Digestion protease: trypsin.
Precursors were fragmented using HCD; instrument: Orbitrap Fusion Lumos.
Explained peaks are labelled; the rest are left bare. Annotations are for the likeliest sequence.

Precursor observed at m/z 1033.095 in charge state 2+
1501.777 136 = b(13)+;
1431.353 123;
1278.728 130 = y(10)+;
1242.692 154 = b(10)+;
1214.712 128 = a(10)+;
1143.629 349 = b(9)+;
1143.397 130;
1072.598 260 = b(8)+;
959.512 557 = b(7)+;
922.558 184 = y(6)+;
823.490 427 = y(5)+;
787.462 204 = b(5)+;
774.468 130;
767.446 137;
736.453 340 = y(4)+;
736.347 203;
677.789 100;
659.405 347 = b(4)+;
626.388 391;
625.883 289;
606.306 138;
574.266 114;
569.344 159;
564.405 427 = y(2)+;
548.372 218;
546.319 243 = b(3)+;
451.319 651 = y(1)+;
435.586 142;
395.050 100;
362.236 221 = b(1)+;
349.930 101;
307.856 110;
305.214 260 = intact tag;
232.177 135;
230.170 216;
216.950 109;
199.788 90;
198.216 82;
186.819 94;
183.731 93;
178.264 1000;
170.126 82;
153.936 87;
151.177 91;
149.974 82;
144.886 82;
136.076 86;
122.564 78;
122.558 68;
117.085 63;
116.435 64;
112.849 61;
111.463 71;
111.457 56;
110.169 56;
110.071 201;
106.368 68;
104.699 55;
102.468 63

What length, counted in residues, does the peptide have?
15 residues in total.

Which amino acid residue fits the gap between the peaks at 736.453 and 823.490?
Taking the difference yields 87.037, in agreement with serine (S), residue mass 87.032.

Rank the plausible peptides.
1. [+304.2071]-GPSLQGDLAVSGDIK[+304.2071] (99%)